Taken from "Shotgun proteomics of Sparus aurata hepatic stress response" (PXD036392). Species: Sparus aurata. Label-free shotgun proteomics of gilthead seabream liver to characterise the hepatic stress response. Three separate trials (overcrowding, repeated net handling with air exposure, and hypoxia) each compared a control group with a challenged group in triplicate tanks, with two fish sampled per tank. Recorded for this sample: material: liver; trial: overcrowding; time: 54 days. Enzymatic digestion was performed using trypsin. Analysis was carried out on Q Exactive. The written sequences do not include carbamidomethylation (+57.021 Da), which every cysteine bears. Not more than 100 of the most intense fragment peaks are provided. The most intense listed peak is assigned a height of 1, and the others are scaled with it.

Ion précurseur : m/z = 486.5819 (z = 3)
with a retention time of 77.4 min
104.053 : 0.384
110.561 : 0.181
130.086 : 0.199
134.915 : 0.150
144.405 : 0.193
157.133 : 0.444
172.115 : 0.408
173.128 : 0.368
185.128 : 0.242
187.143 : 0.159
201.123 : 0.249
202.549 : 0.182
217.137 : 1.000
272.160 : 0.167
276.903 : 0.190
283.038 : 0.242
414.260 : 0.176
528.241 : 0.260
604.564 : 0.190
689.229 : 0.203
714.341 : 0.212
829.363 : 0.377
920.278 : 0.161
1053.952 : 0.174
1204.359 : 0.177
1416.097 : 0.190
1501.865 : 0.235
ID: MIALSIDSVEDHK (confidence 0.90)
Modified residues: none | Elemental formula: C62H104N16O22S | Monoisotopic mass: 1456.7232 Da | Precursor mass error: +0.5 ppm | Cleavages seen: 3 of 12 | Source protein: Peroxiredoxin-6 (prdx6, A0A671V7L5) | Taxon: Sparus aurata | Residues whose order the peaks leave open: M1-I6, S8-V9, E10-K13
Fragment annotation: 528.241 y4, 714.341 y6, 829.363 y7, 130.086 y1-NH3, 217.137 a2, 272.160 internal ALS, 104.053 imm(M)